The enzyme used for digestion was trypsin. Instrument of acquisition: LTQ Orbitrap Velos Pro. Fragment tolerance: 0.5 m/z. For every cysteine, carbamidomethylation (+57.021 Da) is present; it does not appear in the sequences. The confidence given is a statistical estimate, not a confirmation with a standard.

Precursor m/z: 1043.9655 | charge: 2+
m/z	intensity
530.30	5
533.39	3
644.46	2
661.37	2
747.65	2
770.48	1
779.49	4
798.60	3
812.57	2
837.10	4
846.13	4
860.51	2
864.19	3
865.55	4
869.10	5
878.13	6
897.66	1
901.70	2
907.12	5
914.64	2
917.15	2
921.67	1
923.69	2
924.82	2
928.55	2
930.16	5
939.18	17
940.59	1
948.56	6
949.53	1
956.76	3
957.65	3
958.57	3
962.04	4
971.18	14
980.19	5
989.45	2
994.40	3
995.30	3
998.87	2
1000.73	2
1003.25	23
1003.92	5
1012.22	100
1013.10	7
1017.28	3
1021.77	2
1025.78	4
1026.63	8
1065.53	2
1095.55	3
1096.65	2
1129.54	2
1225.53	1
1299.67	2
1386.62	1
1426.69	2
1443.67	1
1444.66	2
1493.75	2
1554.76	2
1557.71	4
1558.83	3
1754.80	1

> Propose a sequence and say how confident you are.
PLFGDNGSGM(+15.99)HCHQSLWK
Match confidence: 0.99

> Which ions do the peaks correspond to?
533.39: y4+, 798.60: y6+, 958.57: y7+, 1095.55: y8+, 1557.71: y13+, 779.49: y13++, 837.10: y14++, 865.55: y15++, 939.18: y16++, 530.30: b5+, 1129.54: b11+, 1754.80: b16+, 971.18: b17++, 1096.65: y8+ iso1, 1558.83: y13+ iso1